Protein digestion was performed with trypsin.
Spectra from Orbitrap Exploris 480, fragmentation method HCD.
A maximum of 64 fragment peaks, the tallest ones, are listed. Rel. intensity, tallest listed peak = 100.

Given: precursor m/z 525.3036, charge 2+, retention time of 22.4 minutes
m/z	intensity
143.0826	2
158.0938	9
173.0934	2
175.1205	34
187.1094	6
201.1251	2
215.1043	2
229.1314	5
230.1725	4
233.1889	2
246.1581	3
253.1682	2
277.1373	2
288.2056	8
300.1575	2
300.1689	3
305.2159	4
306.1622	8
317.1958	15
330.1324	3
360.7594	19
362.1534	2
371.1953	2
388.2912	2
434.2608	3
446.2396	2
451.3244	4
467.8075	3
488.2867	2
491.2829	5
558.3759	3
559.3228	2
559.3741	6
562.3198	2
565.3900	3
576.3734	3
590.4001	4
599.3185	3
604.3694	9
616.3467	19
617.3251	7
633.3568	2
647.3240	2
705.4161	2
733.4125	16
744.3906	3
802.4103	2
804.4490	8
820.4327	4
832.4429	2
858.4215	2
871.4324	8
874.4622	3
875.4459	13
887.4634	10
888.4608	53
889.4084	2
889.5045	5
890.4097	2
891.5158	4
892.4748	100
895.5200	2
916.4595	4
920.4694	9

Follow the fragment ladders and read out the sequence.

Converting the precursor at m/z 525.3036 (2+) to neutral mass gives 1048.593 Da.

In the y series, reading runs from the C-terminus and begins at water plus a proton (19.018):
y1 175.1205: +156.1027 = R
y2 246.1581: +71.0376 = A
y3 317.1958: +71.0377 = A
y4 446.2396: +129.0438 = E
y5 559.3228: +113.0832 = L/I
y6 616.3467: +57.0239 = G
From the last y ion up to MH+: 433.25 = E with the terminal +304.21

b ladder, read from the N-terminal end, beginning with a proton (1.007):
b1 434.2608: +433.2535 = E with the terminal +304.21
b2 491.2829: +57.0221 = G
b3 604.3694: +113.0865 = L/I
b4 733.4125: +129.0431 = E
b5 804.4490: +71.0365 = A
From the end of the b ladder to the whole peptide (MH+, less water): 227.14 = a gap (could be A + R, or L/I + N, or Q + V, in either order)

We match the spectrum to [TMTpro]-EGLEAAR, calculated mass 1048.584 Da. The mass differences alone cannot distinguish L from I.

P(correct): 99%
Matched peaks: 158.0938 is y1-NH3 | 175.1205 is y1 | 229.1314 is y2-NH3 | 246.1581 is y2 | 300.1575 is int(GLE) | 300.1689 is y3-NH3 | 305.2159 is whole tag | 317.1958 is y3 | 371.1953 is int(GLEA) | 434.2608 is b1 | 446.2396 is y4 | 491.2829 is b2 | 559.3228 is y5 | 576.3734 is a3 | 599.3185 is y6-NH3 | 604.3694 is b3 | 616.3467 is y6 | 705.4161 is a4 | 733.4125 is b4 | 804.4490 is b5